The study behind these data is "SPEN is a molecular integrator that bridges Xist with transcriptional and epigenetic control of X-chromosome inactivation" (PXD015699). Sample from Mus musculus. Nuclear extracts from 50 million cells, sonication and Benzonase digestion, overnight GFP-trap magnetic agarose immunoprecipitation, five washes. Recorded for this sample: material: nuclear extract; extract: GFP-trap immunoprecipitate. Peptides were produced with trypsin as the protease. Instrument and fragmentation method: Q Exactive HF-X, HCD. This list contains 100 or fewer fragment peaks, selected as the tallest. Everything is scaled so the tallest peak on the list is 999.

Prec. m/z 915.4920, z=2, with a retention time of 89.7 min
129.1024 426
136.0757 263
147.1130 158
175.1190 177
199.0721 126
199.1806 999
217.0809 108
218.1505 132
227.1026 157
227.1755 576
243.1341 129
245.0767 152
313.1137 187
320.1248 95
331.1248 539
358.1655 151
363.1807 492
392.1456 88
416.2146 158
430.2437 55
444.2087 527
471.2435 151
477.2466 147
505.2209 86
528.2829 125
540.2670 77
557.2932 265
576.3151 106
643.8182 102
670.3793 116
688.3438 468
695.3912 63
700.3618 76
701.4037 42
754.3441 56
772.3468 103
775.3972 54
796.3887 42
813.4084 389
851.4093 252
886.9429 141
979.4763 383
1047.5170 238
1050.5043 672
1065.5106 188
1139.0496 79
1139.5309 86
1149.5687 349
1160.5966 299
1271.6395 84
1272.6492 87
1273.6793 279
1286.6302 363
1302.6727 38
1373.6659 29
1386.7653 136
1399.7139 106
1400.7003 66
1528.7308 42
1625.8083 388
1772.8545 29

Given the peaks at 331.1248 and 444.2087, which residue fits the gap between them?
Peak-to-peak difference 113.0839; matches leucine or isoleucine (L/I), residue mass 113.0841.

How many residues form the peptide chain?
It contains 15 residues.

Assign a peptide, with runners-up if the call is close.
DTNLLILFKEDYFAK
Confidence: 0.99

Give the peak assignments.
331.1248: b(3)+ | 444.2087: b(4)+ | 129.1024: y(1)-H2O+ | 1160.5966: y(9)+ | 1273.6793: y(10)+ | 557.2932: b(5)+ | 136.0757: Y immonium | 1047.5170: y(8)+ | 313.1137: b(3)-H2O+ | 147.1130: y(1)+ | 416.2146: a(4)+ | 1386.7653: y(11)+ | 218.1505: y(2)+ | 199.0721: b(2)-H2O+ | 528.2829: y(4)+ | 670.3793: b(6)+ | 217.0809: b(2)+ | 772.3468: y(6)+ | 540.2670: b(5)-NH3+ | 754.3441: y(6)-H2O+

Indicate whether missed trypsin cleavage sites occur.
Missed cleavages: 1; C-terminal to K9.

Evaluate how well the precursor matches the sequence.
We calculate m/z 915.4878, so the error is +4.6 ppm.

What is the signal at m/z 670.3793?
It is b(6)+ at m/z 670.3793: the first 6 residues (DTNLLI), charge 1+.